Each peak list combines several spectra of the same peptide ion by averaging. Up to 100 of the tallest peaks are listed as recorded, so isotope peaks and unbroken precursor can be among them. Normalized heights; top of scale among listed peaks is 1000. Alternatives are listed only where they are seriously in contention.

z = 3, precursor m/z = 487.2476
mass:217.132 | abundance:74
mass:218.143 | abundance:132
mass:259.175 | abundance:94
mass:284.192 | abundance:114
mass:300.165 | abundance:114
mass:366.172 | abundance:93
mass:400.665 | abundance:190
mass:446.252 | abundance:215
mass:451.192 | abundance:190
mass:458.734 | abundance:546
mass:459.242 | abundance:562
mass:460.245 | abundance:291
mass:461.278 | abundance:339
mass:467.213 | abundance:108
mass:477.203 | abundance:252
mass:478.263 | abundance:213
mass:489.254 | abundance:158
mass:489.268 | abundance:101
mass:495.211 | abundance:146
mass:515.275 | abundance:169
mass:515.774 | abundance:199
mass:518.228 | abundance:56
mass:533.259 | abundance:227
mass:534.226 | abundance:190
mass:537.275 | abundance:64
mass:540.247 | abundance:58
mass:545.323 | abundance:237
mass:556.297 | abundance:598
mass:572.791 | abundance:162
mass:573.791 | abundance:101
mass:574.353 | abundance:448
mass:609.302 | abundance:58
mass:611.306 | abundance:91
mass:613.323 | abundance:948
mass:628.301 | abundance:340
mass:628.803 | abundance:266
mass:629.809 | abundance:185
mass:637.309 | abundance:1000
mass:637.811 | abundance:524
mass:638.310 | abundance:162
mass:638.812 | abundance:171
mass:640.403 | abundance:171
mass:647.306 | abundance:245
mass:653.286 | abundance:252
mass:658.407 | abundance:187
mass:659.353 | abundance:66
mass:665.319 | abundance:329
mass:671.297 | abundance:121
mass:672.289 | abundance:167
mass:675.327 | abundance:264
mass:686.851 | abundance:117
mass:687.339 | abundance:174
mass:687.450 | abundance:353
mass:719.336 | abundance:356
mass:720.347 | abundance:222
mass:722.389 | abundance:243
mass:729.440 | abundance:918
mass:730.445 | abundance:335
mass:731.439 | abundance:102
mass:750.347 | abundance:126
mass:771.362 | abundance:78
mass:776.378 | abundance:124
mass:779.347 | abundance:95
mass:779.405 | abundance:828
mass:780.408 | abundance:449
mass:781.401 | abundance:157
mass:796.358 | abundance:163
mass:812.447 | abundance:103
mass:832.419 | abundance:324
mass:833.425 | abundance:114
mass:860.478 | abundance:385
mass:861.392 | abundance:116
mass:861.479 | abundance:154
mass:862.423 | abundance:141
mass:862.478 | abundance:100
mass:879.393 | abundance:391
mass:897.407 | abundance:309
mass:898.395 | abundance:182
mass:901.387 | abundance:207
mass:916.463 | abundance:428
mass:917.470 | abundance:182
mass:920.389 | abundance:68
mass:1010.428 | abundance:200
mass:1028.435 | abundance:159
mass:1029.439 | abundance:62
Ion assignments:
478.263 y4
609.302 y5 +M
722.389 y6 +L
779.405 y7 +G
916.463 y8 +H
458.734 y8²⁺
515.275 y9²⁺ +I
572.791 y10²⁺ +D
637.309 y11²⁺ +E
628.301 y11-H2O²⁺
366.172 internal-DIH
495.211 internal-EDIH
459.242 y8²⁺+i
515.774 y9²⁺+i
628.803 y11-H2O²⁺+i
637.811 y11²⁺+i
638.310 y11²⁺+2i
638.812 y11²⁺+3i
780.408 y7+i
781.401 y7+2i
917.470 y8+i
First choice: SVEDIHGLMTMVK - almost certain
Modifications: none
Protein match: Eukaryotic translation initiation factor 3 subunit A (TIF3A1, Q9XHR2)
Protein positions: 253-265
Protein's organism: Zea mays

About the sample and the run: The specimen is from Zea mays. Frag. method: CID.